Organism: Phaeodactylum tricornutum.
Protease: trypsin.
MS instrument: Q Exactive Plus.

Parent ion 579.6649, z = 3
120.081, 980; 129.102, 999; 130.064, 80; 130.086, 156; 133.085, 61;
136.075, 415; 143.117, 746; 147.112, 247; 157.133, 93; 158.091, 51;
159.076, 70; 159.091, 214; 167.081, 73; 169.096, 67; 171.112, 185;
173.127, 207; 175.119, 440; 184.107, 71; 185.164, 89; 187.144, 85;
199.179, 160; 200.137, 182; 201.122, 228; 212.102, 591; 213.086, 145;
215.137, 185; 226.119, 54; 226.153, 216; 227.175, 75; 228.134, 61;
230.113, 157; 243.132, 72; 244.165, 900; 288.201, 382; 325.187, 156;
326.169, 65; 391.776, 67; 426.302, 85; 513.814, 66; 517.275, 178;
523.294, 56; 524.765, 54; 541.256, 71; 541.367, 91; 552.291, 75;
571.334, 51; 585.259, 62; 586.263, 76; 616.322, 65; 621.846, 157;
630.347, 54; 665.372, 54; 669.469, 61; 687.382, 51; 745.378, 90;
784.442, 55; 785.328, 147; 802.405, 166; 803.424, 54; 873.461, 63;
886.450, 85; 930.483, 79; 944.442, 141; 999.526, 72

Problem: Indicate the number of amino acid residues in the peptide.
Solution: 16 amino acid residues.

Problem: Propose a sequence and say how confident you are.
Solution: GIPNLTDEDIKALIPK
Reliability: high, 99%

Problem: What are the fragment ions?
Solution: 129.102 [y1-H2O] | 244.165 [y2] | 143.117 [a2] | 147.112 [y1] | 226.153 [y2-H2O] | 171.112 [b2] | 621.846 [y11²⁺] | 325.187 [IPN internal] | 130.086 [y1-NH3] | 541.367 [y5] | 426.302 [IKAL internal] | 541.256 [PNLTD internal] | 391.776 [y7²⁺] | 513.814 [y9²⁺] | 669.469 [y6]

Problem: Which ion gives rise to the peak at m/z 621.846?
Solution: The peak at m/z 621.846 comes from y11²⁺, that is, the last 11 residues (TDEDIKALIPK), charge 2+.

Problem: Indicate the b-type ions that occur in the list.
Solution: b2.

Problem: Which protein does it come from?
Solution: Nodulation protein E (PTTT1_LOCUS35120, A0A8J9SRF5), residues 58 to 73.